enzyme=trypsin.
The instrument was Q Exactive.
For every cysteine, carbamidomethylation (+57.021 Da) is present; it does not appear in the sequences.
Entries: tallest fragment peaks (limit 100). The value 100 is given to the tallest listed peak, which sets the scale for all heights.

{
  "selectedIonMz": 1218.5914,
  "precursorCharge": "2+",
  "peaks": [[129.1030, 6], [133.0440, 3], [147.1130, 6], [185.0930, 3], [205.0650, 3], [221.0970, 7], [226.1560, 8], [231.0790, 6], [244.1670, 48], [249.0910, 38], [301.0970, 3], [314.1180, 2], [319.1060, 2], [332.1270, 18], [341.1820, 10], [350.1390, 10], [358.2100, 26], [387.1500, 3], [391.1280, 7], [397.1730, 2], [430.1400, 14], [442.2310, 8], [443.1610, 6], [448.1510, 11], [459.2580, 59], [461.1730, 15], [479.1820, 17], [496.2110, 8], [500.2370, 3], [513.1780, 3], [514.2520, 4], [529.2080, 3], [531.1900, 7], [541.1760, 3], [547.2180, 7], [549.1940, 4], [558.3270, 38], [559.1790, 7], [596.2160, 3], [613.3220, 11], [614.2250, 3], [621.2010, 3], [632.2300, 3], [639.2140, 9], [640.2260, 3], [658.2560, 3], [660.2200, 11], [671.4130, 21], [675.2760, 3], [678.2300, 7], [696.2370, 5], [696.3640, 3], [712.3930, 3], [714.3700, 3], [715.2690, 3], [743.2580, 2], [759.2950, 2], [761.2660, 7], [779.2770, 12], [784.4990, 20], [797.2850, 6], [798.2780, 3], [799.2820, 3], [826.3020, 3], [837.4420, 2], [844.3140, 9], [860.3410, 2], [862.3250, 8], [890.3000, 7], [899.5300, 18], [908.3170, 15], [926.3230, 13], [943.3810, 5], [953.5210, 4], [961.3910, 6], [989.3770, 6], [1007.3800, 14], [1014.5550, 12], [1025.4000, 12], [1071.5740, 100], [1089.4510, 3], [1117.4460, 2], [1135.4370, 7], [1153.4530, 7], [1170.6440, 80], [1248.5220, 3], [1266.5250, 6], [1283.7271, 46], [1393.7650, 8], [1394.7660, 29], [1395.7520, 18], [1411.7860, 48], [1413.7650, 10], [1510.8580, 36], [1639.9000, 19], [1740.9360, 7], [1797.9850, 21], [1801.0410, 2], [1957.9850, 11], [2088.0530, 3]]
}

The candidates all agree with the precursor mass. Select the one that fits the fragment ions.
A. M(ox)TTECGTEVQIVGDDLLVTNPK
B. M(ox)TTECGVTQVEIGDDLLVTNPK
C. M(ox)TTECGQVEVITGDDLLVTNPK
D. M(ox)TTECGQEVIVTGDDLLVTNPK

Choice A, M(ox)TTECGTEVQIVGDDLLVTNPK.

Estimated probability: 0.99
Fragment ions:
  1071.5740 y_10
  1170.6440 y_11
  459.2580 y_4
  244.1670 y_2
  1411.7860 y_13
  1283.7271 y_12
  558.3270 y_5
  249.0910 b_2
  1510.8580 y_14
  1394.7660 y_13-NH3
  358.2100 y_3
  1797.9850 y_17
  671.4130 y_6
  784.4990 y_7
  1639.9000 y_15
  899.5300 y_8
  332.1270 b_3-H2O
  479.1820 b_4
  908.3170 b_8-H2O
  461.1730 b_4-H2O
  1007.3800 b_9-H2O
  926.3230 b_8
  1014.5550 y_9
  1025.4000 b_9
  779.2770 b_7-H2O
  448.1510 int. TECG
  1957.9850 y_18
  341.1820 y_3-NH3
  350.1390 b_3
  639.2140 b_5
  226.1560 y_2-H2O
  442.2310 y_4-NH3
  1393.7650 y_13-H2O
  862.3250 b_8-CH4SO
  678.2300 b_6-H2O
  391.1280 int. TEC
  1153.4530 b_10
  221.0970 a_2
  1135.4370 b_10-H2O
  1740.9360 y_16
  1266.5250 b_11
  147.1130 y_1
  129.1030 y_1-H2O
  797.2850 b_7
  231.0790 b_2-H2O
  696.2370 b_6
  621.2010 b_5-H2O
  133.0440 C(cam) immonium
  1089.4510 b_10-CH4SO
  387.1500 int. VGDD
  301.0970 int. CGT-H2O
  1248.5220 b_11-H2O
  185.0930 b_2-CH4SO
  319.1060 int. CGT